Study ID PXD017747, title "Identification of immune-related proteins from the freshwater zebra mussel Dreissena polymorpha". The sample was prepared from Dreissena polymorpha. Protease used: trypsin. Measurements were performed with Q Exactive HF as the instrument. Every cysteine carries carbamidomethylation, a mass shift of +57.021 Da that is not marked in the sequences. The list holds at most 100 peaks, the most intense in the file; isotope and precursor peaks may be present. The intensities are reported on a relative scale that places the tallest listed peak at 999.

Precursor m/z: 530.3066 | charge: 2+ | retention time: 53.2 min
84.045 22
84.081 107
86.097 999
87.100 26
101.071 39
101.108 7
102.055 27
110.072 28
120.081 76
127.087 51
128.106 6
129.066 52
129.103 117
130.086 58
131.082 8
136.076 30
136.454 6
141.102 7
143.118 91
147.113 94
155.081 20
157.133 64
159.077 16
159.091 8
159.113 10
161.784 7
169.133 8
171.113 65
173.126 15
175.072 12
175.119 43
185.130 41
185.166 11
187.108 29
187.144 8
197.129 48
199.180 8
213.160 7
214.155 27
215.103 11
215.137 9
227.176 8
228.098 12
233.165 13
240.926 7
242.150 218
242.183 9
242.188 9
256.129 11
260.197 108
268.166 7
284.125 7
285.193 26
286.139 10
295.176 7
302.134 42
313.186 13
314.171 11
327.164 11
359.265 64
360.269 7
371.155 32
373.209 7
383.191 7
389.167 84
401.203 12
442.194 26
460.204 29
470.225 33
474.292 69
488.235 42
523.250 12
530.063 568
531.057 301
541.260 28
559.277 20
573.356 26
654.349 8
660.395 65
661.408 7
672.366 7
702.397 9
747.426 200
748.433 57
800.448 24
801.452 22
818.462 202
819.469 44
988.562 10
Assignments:
147.11  y1 +K
260.20  y2 +L
359.27  y3 +V
474.29  y4 +D
573.36  y5 +V
660.40  y6 +S
747.43  y7 +S
818.46  y8 +A
988.56  y10 +GL
129.07  b2 +AG
242.15  b3 +L
313.19  b4 +A
129.10  y1-H2O
130.09  y1-NH3
242.19  y2-H2O
800.45  y8-H2O
295.18  b4-H2O
101.07  a2
214.16  a3
285.19  a4
131.08  int(AS-CO)
143.12  int(GL-CO)
157.13  int(LA-CO)
159.08  int(AS)
159.11  int(SV-CO)
171.11  int(GL)
175.07  int(SS)
185.13  int(LA)
185.17  int(VL-CO)
187.11  int(SV)
213.16  int(VL)
215.10  int(VD)
284.13  int(SVD-H2O)
302.13  int(SVD)
314.17  int(VDV)
389.17  int(SSVD)
401.20  int(SVDV)
84.08  K-NH3 immonium
86.10  L/I immonium
101.11  K immonium
87.10  L/I immonium iso1
360.27  y3 iso1
748.43  y7 iso1
801.45  y8-H2O iso1
819.47  y8 iso1
Call: AGLASSVDVLK (confident, 99%)
Mods: none
Formula: C46H82N12O16
Calculated monoisotopic mass: 1058.5972 Da
Precursor mass error: +1.4 ppm
Explained intensity: 66%
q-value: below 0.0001
From protein: Aminopeptidase (DPMN_188354, A0A9D4DQQ9)
Precursor neutral mass: 1058.599 Da